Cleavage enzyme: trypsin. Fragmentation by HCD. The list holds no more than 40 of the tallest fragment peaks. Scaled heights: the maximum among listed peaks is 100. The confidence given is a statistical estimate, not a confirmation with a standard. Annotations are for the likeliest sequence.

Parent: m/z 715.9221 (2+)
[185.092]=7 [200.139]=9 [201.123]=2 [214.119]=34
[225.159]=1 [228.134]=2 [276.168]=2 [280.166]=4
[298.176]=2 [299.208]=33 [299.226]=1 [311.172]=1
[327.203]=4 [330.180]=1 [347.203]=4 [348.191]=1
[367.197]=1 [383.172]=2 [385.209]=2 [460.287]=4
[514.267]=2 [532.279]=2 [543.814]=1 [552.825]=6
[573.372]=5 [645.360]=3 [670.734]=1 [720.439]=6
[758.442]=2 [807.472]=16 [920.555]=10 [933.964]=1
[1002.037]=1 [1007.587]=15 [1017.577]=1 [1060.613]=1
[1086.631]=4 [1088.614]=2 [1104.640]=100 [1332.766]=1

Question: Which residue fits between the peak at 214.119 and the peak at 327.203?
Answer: Observed 113.084, residue mass 113.084, matched to leucine or isoleucine (L/I).

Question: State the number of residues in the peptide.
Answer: Length: 14 residues.

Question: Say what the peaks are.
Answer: 276.168 is y(2) | 347.203 is y(3) | 460.287 is y(4) | 573.372 is y(5) | 720.439 is y(6) | 807.472 is y(7) | 920.555 is y(8) | 1007.587 is y(9) | 1104.640 is y(10) | 552.825 is y(10)^2 | 214.119 is b(3) | 327.203 is b(4) | 330.180 is y(3)-17 | 1086.631 is y(10)-18 | 543.814 is y(10)-18^2 | 299.208 is a(4) | 185.092 is int. PS | 201.123 is int. SL | 228.134 is int. GGI | 280.166 is int. IPS-18 | 298.176 is int. IPS | 348.191 is int. LSF | 385.209 is int. PSLS | 532.279 is int. PSLSF | 645.360 is int. PSLSFL

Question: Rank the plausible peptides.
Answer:
* VGGIPSLSFLIATR (confidence 0.99)

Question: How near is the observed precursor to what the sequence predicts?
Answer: By calculation the m/z is 715.9219, which means an error of +0.2 ppm.

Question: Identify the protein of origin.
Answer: Helicase HerA central domain-containing protein (CT1915, Q8KB74), residues 56 to 69.

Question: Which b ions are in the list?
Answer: b3 and b4.